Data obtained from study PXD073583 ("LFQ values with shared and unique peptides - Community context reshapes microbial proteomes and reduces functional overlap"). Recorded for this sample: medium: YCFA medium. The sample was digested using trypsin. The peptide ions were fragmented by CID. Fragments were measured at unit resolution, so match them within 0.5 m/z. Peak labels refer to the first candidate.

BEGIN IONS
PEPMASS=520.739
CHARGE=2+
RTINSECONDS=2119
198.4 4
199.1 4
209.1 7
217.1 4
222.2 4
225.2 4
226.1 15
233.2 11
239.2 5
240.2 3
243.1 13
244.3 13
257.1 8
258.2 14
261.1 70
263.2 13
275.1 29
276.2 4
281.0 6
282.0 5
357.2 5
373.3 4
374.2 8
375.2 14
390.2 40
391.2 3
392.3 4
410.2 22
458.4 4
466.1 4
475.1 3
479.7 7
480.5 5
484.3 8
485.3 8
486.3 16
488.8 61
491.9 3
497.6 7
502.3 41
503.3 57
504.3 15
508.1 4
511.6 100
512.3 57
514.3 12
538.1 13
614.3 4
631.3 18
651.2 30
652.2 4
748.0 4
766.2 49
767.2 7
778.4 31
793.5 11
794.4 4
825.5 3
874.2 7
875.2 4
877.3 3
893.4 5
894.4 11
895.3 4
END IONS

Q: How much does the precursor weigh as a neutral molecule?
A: Using (m/z − 1.00728) × 2, the mass is 1039.463 Da.

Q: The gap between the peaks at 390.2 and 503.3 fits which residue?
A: Gap 113.1: leucine or isoleucine (L/I), residue mass 113.1.

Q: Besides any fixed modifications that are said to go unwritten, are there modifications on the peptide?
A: Yes, specifically oxidation on M1.

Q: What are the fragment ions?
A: 243.1 is y4-18(2+), 257.1 is y2-18, 258.2 is y2-17, 263.2 is b2, 275.1 is y2, 390.2 is y3, 391.2 is y3 M+1, 410.2 is b3, 485.3 is y4-18, 486.3 is y4-17, 503.3 is y4, 504.3 is y4 M+1, 511.6 is parent-18(2+), 538.1 is b4, 614.3 is y5-17, 631.3 is y5, 651.2 is b5, 652.2 is b5 M+1, 766.2 is b6, 767.2 is b6 M+1, 778.4 is y6, 877.3 is b7-17, 893.4 is y7, 894.4 is b7, 895.3 is b7 M+1

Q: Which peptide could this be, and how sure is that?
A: M(ox)DFQLDQK, confident, 99%

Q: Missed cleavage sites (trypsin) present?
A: None present.

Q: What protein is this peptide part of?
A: Butyryl-CoA dehydrogenase (SAMN02745229_03520, A0A1M6DH61, Butyrivibrio fibrisolvens), residues 1 to 8.

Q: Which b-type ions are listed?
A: b2, b3, b4, b5, b6 and b7.

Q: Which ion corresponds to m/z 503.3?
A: m/z 503.3 is assigned as y4, that is, the last 4 residues (LDQK), charge 1+.